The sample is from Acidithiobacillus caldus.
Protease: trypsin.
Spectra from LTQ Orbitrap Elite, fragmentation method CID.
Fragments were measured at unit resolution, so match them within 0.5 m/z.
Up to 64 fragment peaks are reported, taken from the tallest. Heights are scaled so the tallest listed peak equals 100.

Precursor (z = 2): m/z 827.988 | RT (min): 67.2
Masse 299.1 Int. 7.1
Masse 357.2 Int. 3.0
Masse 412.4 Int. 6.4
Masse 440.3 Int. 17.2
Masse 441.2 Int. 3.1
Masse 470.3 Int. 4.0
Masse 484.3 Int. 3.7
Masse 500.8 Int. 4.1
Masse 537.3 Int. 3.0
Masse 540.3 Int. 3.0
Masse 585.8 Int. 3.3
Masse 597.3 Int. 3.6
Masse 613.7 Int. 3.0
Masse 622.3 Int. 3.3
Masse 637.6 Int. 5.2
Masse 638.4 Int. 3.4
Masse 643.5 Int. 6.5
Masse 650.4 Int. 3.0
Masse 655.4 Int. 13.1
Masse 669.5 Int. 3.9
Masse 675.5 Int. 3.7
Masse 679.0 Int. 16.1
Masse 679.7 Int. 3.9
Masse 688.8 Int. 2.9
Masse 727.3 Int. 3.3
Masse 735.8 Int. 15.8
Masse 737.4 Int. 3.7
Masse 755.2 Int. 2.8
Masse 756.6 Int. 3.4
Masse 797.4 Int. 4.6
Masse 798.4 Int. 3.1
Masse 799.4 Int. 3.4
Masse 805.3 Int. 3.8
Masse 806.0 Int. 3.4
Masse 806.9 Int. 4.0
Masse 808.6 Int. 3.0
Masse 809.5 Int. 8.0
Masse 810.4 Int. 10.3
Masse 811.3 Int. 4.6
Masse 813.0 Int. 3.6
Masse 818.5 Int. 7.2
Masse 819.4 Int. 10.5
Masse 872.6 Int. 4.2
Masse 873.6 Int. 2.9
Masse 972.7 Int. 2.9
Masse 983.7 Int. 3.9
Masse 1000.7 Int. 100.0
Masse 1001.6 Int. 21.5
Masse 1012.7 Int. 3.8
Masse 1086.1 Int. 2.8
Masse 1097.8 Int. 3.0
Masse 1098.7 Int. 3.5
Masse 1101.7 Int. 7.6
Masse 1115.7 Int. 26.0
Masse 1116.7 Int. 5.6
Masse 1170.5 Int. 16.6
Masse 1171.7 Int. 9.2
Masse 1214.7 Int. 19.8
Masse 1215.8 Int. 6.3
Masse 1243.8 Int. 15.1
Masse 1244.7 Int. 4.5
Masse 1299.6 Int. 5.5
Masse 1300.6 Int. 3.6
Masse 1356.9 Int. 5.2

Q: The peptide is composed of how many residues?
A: A total of 14 residues.

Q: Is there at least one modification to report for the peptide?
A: No, nothing to report.

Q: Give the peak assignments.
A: 643.5: y5 | 756.6: y6 | 1000.7: y8 | 1115.7: y9 | 1243.8: y10 | 1356.9: y11 | 679.0: y11++ | 735.8: y12++ | 299.1: b3 | 412.4: b4 | 540.3: b5 | 655.4: b6 | 1012.7: b9 | 983.7: y8-NH3 | 1001.6: y8 iso1 | 1116.7: y9 iso1 | 1244.7: y10 iso1

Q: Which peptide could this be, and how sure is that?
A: GQILQDPFLNLLRK (very high, 99%)

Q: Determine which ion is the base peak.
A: The annotation at m/z 1000.7 is y8, which stands for the last 8 residues (PFLNLLRK), charge 1+.

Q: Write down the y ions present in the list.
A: y5, y6, y8, y9, y10, y11 and y12.